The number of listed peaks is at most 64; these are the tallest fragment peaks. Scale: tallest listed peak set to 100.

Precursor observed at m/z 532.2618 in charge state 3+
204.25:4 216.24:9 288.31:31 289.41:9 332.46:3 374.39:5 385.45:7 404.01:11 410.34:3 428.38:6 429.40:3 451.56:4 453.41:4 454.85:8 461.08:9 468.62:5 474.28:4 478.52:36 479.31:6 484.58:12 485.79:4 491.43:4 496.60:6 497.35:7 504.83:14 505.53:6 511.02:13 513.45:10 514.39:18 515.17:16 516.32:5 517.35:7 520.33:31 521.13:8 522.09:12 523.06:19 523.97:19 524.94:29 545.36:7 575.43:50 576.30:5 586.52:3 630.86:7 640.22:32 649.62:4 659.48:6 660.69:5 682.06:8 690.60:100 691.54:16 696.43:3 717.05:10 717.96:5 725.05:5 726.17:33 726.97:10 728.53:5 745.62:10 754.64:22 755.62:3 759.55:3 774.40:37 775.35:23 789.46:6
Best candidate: SGATETGGKM(+15.99)EGVVAGK (confident, 99%)
Chemical formula: C64H111N19O26S
Calculated monoisotopic mass: 1593.7668 Da
Precursor error: -2.0 ppm
Share of listed intensity explained: 39%
Observed mass: 1593.764 Da
Stretches of unproven order: G7-K9, E11-A15
Ions assigned:
| m/z | ion |
|---|---|
| 690.60 | y14^2 |
| 575.43 | y12^2 |
| 726.17 | y15^2 |
| 640.22 | y13^2 |
| 524.94 | y11^2 |
| 754.64 | y16^2 |
| 484.58 | y15^3 |
| 404.01 | y8^2 |
| 216.24 | b3 |
| 789.46 | b9 |
| 659.48 | y7 |
| 725.05 | b16^2 |
| 204.25 | y2 |
| 696.43 | b15^2 |

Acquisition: Species listed for the study: Bathymodiolus thermophilus and Bathymodiolus azoricus. Proteins were subjected to digestion with trypsin. Fragment m/z values are accurate only to about 0.5.